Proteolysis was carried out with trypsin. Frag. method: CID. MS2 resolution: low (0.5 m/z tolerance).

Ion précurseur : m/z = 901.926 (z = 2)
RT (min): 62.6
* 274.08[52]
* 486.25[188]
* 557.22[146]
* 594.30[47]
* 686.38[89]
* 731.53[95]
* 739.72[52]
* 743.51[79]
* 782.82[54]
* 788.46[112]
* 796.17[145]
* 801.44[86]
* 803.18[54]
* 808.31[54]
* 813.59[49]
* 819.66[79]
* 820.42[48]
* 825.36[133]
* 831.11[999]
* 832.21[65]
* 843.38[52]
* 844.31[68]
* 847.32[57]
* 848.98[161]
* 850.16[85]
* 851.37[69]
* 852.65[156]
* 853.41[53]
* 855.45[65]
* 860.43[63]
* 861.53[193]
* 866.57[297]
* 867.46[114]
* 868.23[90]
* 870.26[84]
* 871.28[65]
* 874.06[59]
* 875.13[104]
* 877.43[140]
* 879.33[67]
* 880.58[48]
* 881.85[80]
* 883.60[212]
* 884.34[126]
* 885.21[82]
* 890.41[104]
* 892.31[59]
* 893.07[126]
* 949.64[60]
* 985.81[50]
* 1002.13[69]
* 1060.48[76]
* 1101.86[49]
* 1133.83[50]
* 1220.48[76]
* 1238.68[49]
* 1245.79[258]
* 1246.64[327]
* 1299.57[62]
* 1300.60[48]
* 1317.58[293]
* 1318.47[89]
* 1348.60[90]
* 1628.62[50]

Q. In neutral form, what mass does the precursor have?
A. 1801.837 Da; that is (m/z − 1.00728) times 2.

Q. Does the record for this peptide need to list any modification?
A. Yes, record carbamidomethylation on C6 and carbamidomethylation on C7.

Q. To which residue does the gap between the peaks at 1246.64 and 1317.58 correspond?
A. The residue mass of alanine (A) is 71.04, which matches the gap of 70.94.

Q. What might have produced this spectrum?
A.
1. DLLLQC[+57.0215]C[+57.0215]VDEAPDVR, near certain, 99%

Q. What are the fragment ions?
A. 1246.64 b10 | 1317.58 b11 | 486.25 y4 | 557.22 y5 | 893.07 precursor-H2O++ | 731.53 y12++ | 1348.60 y11 | 1318.47 b11 M+1 | 686.38 y6 | 801.44 y7 | 743.51 b6 | 1060.48 y9 | 1220.48 y10 | 1299.57 b11-H2O | 274.08 y2 | 1628.62 b14

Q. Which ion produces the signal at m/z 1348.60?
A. The peak at m/z 1348.60 belongs to y11, i.e. the last 11 residues (QCCVDEAPDVR), charge 1+.

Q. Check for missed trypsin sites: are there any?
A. Zero.

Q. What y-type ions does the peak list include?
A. y2, y4, y5, y6, y7, y9, y10, y11 and y12.

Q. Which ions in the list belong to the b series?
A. b6, b10, b11 and b14.